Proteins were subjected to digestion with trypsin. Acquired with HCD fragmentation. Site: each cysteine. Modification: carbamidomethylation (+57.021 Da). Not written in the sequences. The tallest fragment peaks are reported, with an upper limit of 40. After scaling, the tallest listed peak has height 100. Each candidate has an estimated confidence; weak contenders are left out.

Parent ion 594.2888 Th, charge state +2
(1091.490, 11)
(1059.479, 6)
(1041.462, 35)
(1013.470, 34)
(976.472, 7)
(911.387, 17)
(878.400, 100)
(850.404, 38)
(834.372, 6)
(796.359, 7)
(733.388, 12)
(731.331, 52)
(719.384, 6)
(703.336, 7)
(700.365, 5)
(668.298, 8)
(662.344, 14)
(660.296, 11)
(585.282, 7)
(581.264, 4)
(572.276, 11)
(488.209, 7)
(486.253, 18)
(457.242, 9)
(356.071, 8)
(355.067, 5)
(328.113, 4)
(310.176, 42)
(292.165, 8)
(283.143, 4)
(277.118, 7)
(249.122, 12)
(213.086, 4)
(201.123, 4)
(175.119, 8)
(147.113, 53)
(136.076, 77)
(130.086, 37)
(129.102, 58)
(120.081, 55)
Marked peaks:
ion	m/z
y(1) +K	147.113
y(2) +Y	310.176
y(3) +F	457.242
y(6) +TAA	700.365
y(8)(2+) +RD	486.253
b(4)	488.209
b(6) +TA	660.296
b(7) +A	731.331
b(8) +F	878.400
b(9) +Y	1041.462
y(1)-H2O	129.102
y(1)-NH3	130.086
y(2)-H2O	292.165
a(7)	703.336
a(8)	850.404
a(9)	1013.470
precursor-H2O(2+)	585.282
Imm-F	120.081
Imm-Y	136.076
ID: TDRDTAAFYK (prob. 99%)
PTMs: none
Chemical formula: C52H78N14O18
Calculated monoisotopic mass: 1186.5619 Da
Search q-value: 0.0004
Residues the ladder does not order: T1-D2, R3-D4, T5-A6